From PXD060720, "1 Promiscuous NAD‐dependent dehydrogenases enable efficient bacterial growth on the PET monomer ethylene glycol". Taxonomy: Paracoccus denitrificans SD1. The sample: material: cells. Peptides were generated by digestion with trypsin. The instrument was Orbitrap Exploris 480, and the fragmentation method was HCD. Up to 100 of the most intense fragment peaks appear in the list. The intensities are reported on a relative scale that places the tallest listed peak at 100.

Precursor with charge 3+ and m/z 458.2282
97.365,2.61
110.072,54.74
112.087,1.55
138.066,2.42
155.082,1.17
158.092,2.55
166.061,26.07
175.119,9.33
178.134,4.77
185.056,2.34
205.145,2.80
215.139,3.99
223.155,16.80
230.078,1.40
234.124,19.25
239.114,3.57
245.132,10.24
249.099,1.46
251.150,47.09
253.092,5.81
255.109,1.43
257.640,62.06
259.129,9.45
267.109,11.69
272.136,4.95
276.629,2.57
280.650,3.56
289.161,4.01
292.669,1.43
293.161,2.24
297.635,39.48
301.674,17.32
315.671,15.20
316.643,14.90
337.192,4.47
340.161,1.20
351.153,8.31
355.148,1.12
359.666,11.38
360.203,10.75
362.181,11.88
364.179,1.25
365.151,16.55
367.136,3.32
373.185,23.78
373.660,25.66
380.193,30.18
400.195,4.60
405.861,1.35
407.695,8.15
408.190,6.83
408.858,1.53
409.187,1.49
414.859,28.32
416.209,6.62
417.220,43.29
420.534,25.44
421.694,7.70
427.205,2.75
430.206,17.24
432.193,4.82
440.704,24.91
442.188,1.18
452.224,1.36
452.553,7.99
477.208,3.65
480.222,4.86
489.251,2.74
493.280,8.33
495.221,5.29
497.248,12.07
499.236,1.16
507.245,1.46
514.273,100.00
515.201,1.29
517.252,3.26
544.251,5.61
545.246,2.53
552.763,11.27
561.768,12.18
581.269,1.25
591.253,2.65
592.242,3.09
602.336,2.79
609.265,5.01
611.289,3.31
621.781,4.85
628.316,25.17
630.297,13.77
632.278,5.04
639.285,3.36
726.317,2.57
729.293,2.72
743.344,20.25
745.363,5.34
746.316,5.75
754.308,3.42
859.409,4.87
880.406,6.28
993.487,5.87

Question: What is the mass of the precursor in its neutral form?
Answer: Mass (neutral) 1371.663 Da, computed as (m/z − 1.00728) × 3.

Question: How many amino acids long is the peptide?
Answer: 12 residues in total.

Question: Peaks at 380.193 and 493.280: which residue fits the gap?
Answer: The spacing comes out at 113.087. That corresponds to leucine or isoleucine (L/I), residue mass 113.084.

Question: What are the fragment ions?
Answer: 110.072 -> imm(H), 112.087 -> imm(R-NH3), 155.082 -> internal-PG, 158.092 -> y1-NH3, 175.119 -> y1, 223.155 -> a2, 230.078 -> internal-DN, 239.114 -> internal-HE-CO, 249.099 -> internal-HE-H2O, 251.150 -> b2, 253.092 -> internal-HD, 257.640 -> y5++, 267.109 -> internal-HE, 272.136 -> y2-NH3, 289.161 -> y2, 315.671 -> b5++, 340.161 -> internal-NPGA, 360.203 -> y3, 362.181 -> b3-H2O, 364.179 -> b6-H2O++, 367.136 -> internal-HDN, 373.185 -> b6++, 380.193 -> b3, 400.195 -> y4-NH3, 417.220 -> y4, 420.534 -> y11+++, 421.694 -> b7-NH3++, 430.206 -> b7++, 432.193 -> y8-NH3++, 440.704 -> y8++, 452.224 -> p-H2O+++, 452.553 -> p-NH3+++, 480.222 -> internal-LHDN, 493.280 -> b4, 495.221 -> internal-ELHD, 497.248 -> y9++, 507.245 -> b9++, 514.273 -> y5, 517.252 -> internal-HELH, 552.763 -> y10-H2O++, 561.768 -> y10++, 611.289 -> y6-NH3, 621.781 -> y11-NH3++, 628.316 -> y6, 630.297 -> y11++, 726.317 -> y7-NH3, 743.344 -> y7, 745.363 -> b6, 859.409 -> b7, 880.406 -> y8, 993.487 -> y9

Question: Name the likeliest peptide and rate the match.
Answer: LHELHDNPGANR (near certain, 99%)